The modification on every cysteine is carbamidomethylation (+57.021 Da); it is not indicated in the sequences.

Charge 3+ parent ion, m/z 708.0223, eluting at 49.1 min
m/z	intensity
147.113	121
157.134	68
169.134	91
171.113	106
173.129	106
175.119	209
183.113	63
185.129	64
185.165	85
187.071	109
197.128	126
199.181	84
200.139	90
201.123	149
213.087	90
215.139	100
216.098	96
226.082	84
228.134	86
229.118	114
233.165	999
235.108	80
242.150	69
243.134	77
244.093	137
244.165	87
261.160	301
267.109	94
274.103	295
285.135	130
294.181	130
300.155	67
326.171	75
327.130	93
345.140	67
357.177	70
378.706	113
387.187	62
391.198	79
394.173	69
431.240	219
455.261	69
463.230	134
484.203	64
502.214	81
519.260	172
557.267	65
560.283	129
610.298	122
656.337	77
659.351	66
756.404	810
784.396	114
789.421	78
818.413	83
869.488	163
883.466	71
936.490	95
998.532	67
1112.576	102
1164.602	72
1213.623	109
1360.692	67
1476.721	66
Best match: FLSGELDFTNELPVEHFK
Certainty: confident, 99%
Close rivals: none in contention
Formula: C99H144N22O30
Calculated monoisotopic mass: 2121.0419 Da
Mass error: +1.5 ppm
Explained intensity: 71%
Cleavages seen: 12 of 17
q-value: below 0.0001
Protein match: Oligopeptide transport system permease protein B (oppA, B6EH49)
Observed mass: 2121.045 Da
Order taken from the database: F1-L2, S3-D7
Peak identities: 233.165 a_2 | 756.404 y_6 | 261.160 b_2 | 274.103 SGE internal | 431.240 y_3 | 869.488 y_7 | 201.123 LS internal | 244.093 NE internal | 463.230 PVEH internal | 285.135 HF internal | 294.181 y_2 | 560.283 y_4 | 197.128 PV internal | 610.298 PVEHF internal | 147.113 y_1 | 229.118 LD internal | 378.706 y_6++ | 187.071 GE internal | 1213.623 y_10 | 173.129 LS-CO internal | 1112.576 y_9 | 215.139 EL-CO internal | 216.098 TN internal | 267.109 EH internal | 327.130 TNE-H2O internal | 169.134 PV-CO internal | 226.082 NE-H2O internal | 243.134 EL internal | 326.171 PVE internal | 357.177 NEL internal | 1360.692 y_11 | 300.155 GEL internal | 998.532 y_8 | 345.140 TNE internal | 659.351 y_5 | 183.113 LS-H2O internal | 387.187 LSGE internal

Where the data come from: The sample material stems from Aliivibrio salmonicida LFI1238. The study tests whether the fish pathogen Aliivibrio salmonicida LFI1238 can degrade and use chitin despite gene decay in its chitinolytic pathway. Proteomics was done on cultures grown on beta-chitin as the sole carbon source, split into supernatant, cell pellet and substrate-bound fractions, to detect the chitinase and lytic polysaccharide monooxygenases. Sample details: strain: LFI1238; medium: minimal medium with 1% beta-chitin as sole carbon source; time: mid-exponential phase. Digestion: trypsin. Precursors were fragmented using HCD; instrument: Q Exactive.